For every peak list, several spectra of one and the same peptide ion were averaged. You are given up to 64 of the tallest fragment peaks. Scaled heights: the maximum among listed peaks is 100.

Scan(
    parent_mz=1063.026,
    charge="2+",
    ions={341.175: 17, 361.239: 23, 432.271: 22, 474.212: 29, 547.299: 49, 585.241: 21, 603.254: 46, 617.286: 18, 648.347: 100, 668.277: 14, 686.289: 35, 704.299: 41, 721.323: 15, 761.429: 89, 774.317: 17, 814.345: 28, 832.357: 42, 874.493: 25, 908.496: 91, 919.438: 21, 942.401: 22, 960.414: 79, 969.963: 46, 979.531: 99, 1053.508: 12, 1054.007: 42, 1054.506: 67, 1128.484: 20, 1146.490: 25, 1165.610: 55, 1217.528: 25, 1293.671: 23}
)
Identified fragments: b4-H2O (341.175), y3 (361.239), y4 (432.271), b5 (474.212), y5 (547.299), b6-H2O (585.241), b6 (603.254), y6 (648.347), b7-H2O (686.289), b7 (704.299), y7 (761.429), b8-H2O (814.345), b8 (832.357), y8 (908.496), y16 2+ (919.438), b9-H2O (942.401), b9 (960.414), y17 2+ (969.963), y9 (979.531), parent-H2O 2+ (1054.007), parent-NH3 2+ (1054.506), b10-H2O (1128.484), b10 (1146.490), y10 (1165.610), b11 (1217.528), y11 (1293.671)
Assignment: SVTADETQQWAFLTDALTK 99%
Calculated monoisotopic mass: 2124.0375 Da
Residues the ladder does not order: S1-V2, A4-D5, L17-K19

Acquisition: In terms of species, the sample is from Zea mays. The data were collected using CID fragmentation.